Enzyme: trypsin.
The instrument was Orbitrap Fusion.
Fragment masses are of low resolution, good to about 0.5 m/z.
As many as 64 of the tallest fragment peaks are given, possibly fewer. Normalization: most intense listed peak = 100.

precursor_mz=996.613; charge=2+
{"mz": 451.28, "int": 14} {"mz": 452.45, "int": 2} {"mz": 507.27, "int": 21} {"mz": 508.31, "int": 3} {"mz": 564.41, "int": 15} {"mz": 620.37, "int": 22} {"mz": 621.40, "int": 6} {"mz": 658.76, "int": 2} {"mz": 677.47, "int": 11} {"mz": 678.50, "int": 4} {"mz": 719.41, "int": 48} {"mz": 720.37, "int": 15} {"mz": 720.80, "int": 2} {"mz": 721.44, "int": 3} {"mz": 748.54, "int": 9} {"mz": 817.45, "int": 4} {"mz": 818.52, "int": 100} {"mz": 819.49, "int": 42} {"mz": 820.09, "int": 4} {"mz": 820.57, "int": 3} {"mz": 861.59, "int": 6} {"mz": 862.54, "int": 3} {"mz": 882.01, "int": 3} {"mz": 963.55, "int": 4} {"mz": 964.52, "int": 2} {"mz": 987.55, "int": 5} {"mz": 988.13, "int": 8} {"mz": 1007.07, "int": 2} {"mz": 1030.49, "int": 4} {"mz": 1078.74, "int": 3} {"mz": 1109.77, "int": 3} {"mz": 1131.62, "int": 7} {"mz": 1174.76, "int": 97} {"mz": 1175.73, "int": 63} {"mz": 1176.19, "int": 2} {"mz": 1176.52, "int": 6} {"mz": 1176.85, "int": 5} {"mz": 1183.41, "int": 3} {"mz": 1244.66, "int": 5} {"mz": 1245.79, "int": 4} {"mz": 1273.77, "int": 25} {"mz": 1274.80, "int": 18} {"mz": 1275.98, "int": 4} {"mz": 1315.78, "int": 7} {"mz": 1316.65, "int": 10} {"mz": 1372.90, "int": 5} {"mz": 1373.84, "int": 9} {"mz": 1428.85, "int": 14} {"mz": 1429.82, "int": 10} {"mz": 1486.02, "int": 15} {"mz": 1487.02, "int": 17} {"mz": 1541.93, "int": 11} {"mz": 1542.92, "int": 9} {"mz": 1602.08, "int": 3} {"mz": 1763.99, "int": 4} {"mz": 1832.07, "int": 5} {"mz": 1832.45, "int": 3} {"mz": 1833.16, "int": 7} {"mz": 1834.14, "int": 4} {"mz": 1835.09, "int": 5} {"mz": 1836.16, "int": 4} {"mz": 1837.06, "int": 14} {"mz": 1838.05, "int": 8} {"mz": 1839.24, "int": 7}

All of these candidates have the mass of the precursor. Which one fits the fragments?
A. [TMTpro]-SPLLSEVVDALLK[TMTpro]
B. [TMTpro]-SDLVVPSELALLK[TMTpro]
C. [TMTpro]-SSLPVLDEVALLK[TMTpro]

[TMTpro]-SDLVVPSELALLK[TMTpro], choice B. Looking at matched b and y ions, we get 9 for A, 18 for B and 8 for C.

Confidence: 99%
Marked peaks: 451.28 y1; 452.45 y1 M+1; 507.27 b2; 508.31 b2 M+1; 564.41 y2; 620.37 b3; 621.40 b3 M+1; 677.47 y3; 678.50 y3 M+1; 719.41 b4; 720.37 b4 M+1; 748.54 y4; 818.52 b5; 819.49 b5 M+1; 861.59 y5; 862.54 y5 M+1; 987.55 precursor-H2O^2+; 1131.62 b8; 1174.76 y8; 1175.73 y8 M+1; 1244.66 b9; 1245.79 b9 M+1; 1273.77 y9; 1274.80 y9 M+1; 1315.78 b10; 1372.90 y10; 1428.85 b11; 1429.82 b11 M+1; 1486.02 y11; 1487.02 y11 M+1; 1541.93 b12; 1542.92 b12 M+1